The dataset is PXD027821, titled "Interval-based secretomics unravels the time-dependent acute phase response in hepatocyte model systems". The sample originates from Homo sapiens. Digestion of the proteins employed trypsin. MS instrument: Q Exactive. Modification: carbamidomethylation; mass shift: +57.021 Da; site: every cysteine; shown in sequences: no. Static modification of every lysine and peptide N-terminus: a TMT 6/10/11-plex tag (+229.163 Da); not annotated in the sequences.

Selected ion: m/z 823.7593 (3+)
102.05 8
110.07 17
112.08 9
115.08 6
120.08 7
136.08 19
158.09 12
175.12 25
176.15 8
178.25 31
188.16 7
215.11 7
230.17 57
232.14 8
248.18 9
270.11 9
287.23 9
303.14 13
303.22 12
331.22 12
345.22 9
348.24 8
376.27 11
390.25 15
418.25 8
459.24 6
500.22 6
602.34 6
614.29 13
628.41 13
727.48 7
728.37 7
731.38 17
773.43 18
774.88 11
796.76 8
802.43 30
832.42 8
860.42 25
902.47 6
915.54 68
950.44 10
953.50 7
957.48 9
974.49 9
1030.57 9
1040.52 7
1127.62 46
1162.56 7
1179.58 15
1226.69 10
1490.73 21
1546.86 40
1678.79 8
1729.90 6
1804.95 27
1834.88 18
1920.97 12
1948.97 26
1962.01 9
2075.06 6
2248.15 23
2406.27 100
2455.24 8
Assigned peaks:
- y1, 175.12
- y2, 232.14
- y3, 345.22
- y6, 628.41
- y7, 727.48
- y9, 915.54
- y10, 1030.57
- y11, 1127.62
- y12, 1226.69
- y14++, 773.43
- y16++, 902.47
- b1, 331.22
- b2, 418.25
- y2-NH3, 215.11
- y19-CH4SO, 2075.06
- b4-CH4SO, 602.34
- b5-CH4SO, 731.38
- b6-CH4SO, 860.42
- b8-CH4SO, 1179.58
- b11-CH4SO, 1490.73
- b13-CH4SO, 1678.79
- b15-CH4SO, 1834.88
- a1, 303.22
- a2, 390.25
- precursor-CH4SO+++, 802.43
- internal-PDG, 270.11
- internal-PDGMV, 500.22
- imm(Y), 136.08
- whole tag, 230.17
Plausible peptides:
#1 TSM(+15.99)TEEYRVPDGMVGLIIGR: near certain, 99%
Monoisotopic mass: 2468.2606 Da; Error: -1.8 ppm; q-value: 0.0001; Organism: Homo sapiens; Neutral mass: 2468.256 Da; Residues whose order the peaks leave open: M3-T4, Y7-R8, G12-M13, G15-I17